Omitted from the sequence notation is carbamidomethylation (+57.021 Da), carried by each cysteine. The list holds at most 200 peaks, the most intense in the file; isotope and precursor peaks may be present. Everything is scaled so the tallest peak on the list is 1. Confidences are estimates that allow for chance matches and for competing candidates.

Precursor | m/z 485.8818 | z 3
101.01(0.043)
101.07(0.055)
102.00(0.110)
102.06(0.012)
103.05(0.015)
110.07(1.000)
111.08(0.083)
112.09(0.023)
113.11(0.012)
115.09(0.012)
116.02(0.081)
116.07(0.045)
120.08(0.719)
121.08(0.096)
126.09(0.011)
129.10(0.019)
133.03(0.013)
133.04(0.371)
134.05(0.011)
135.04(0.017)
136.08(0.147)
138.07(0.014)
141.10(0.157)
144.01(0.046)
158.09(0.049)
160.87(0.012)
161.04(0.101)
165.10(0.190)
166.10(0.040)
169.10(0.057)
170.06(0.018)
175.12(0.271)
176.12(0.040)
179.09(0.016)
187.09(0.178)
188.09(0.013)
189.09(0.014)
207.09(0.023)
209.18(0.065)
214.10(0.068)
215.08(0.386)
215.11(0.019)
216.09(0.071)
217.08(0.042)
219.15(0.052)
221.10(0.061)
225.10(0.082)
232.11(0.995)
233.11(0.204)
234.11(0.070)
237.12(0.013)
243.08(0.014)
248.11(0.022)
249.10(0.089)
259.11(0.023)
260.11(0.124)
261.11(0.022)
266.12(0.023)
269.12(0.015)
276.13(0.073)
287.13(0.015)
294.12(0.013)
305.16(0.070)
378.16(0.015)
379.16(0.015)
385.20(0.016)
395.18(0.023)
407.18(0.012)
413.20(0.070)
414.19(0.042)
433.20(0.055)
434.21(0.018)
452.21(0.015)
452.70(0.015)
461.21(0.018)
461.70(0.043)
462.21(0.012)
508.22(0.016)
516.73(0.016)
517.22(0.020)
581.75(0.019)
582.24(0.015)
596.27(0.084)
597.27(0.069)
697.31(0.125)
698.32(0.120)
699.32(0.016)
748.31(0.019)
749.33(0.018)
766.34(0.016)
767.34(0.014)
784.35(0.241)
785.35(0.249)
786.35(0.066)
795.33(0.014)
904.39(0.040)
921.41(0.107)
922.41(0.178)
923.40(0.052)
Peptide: CVFQHSTYEER (99%)
PTMs: only the fixed ones
Elemental formula: C62H90N18O21S
Theoretical neutral mass: 1454.6249 Da
Bond coverage: 8 of 10
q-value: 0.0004
Protein: Cysteine-rich venom protein (A0A646QDZ6)
Observed mass: 1454.624 Da
Order not shown by the fragments: C1-V2
Fragment ions:
175.12: y1
433.20: y3
596.27: y4
697.31: y5
784.35: y6
921.41: y7
461.21: y7^2
260.11: b2
407.18: b3
158.09: y1-NH3
287.13: y2-NH3
766.34: y6-H2O
904.39: y7-NH3
452.21: y7-H2O^2
516.73: y8-NH3^2
517.22: b4-H2O
133.04: a1
232.11: a2
189.09: int. ST
207.09: int. HS-H2O
225.10: int. HS
266.12: int. QH
276.13: int. FQ
413.20: int. FQH
101.07: imm(Q)
102.06: imm(E)
110.07: imm(H)
112.09: imm(R-NH3)
120.08: imm(F)
136.08: imm(Y)
111.08: imm(H) iso1
121.08: imm(F) iso1
134.05: a1 iso1
176.12: y1 iso1
233.11: a2 iso1
261.11: b2 iso1
434.21: y3 iso1
452.70: y7-H2O^2 iso1
767.34: y6-H2O iso1

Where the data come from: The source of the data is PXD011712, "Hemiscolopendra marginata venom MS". The sample was sourced from Hemiscolopendra marginata. Sample details: material: whole venom; treatment: spiked with E. coli protein standards. Proteolytic enzyme: trypsin. The mass spectrometer was Q Exactive.